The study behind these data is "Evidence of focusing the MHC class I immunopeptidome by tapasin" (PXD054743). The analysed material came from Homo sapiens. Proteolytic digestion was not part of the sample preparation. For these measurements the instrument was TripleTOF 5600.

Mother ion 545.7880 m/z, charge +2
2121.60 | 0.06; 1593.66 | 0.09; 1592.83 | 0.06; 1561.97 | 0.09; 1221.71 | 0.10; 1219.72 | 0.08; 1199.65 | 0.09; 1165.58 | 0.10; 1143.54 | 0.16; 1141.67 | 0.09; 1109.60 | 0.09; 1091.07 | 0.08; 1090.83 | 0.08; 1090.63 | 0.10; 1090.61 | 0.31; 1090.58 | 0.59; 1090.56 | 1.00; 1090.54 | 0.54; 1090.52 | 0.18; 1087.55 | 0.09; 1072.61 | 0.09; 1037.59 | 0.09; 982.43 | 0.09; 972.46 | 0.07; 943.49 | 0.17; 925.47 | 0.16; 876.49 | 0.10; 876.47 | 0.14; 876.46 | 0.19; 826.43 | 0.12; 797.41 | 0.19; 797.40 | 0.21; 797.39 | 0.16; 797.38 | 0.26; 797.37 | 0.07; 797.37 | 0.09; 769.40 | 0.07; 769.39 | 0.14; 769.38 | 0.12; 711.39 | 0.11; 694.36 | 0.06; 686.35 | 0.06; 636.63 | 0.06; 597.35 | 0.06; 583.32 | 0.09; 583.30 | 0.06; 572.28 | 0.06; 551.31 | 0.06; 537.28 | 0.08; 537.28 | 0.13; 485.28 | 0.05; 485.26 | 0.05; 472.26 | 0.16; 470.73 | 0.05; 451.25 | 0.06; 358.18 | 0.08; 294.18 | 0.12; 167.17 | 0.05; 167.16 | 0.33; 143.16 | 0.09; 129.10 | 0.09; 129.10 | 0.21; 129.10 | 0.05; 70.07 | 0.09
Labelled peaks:
  294.18 y2 +KF
  876.47 y7
  572.28 b5
  797.39 b7 +PQ
  925.47 b8 +K
  537.28 parent-NH3^2+
  70.07 Imm-P
Best candidate: VDNRSPQKF - fairly confident
Modifications: none; Molecular formula: C47H75N15O15; Calculated monoisotopic mass: 1089.5567 Da; Error: +4.3 ppm; Explained intensity: 10%; Cleavages seen: 4 of 8; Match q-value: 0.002; Observed mass: 1089.561 Da